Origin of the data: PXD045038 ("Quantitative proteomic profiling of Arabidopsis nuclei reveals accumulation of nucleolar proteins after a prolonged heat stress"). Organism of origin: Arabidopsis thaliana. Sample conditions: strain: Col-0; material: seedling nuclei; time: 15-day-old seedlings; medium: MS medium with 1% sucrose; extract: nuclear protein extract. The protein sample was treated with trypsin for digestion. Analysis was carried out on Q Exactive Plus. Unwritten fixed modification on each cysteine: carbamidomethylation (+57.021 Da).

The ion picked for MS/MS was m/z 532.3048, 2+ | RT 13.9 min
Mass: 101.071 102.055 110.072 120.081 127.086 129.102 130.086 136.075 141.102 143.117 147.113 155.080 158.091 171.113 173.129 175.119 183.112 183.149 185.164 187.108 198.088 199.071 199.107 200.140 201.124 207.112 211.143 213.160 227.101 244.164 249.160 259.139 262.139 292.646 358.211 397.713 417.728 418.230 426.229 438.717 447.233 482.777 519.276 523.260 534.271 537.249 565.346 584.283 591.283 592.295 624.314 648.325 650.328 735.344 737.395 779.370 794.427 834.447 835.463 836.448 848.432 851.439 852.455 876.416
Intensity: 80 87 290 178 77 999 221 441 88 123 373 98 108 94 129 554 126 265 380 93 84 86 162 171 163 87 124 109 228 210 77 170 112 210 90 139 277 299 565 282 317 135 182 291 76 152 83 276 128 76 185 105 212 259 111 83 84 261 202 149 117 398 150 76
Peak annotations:
175.12,y1 +R
447.23,y5
584.28,y6 +H
292.65,y6++
794.43,y8 +PI
397.71,y8++
851.44,y9 +G
426.23,y9++
482.78,y10++ +I
213.16,b2 +VI
158.09,y1-NH3
185.16,a2
110.07,H immonium
ID: VIGPIHGASGR, 0.99
PTMs: none
Formula: C46H78N16O13
Matched intensity: 28%
Backbone bonds with an ion: 6 of 10
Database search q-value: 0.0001